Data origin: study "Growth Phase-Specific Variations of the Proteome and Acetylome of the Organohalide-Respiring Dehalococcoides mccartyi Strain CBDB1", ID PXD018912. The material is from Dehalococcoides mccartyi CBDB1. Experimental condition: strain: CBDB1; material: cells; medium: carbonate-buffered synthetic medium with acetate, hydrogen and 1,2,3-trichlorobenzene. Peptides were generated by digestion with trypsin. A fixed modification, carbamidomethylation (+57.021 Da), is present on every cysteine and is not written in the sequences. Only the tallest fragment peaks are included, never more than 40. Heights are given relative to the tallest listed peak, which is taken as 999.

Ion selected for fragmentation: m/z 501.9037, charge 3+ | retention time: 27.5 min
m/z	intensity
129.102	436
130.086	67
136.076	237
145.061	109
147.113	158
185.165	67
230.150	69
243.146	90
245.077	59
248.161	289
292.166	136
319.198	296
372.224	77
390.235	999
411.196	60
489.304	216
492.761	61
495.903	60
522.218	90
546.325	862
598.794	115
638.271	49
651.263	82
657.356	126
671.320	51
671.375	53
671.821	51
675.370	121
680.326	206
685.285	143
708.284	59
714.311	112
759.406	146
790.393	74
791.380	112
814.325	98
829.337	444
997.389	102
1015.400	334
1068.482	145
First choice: GSYKYDDEGVAATK 99%
Modifications: none; Elemental formula: C65H98N16O25; Calculated mass: 1502.6889 Da; Share of listed intensity explained: 86%; Cleavages seen: 11 of 13; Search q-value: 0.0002; From protein: TldD (cbdbA496, A0A916KM17)
Peak identities: 129.102 y1-H2O; 130.086 y1-NH3; 136.076 immonium Y; 145.061 b2; 147.113 y1; 230.150 y2-H2O; 245.077 DE internal; 248.161 y2; 292.166 YK internal; 319.198 y3; 372.224 y4-H2O; 390.235 y4; 489.304 y5; 495.903 precursor-H2O^3+; 522.218 KYDD internal; 546.325 y6; 598.794 y11^2+; 657.356 y7-H2O; 671.320 y12-H2O^2+; 671.821 y12-H2O^2+ M+1; 675.370 y7; 680.326 y12^2+; 714.311 b6; 790.393 y8; 829.337 b7; 997.389 b9-H2O; 1015.400 b9; 1068.482 y10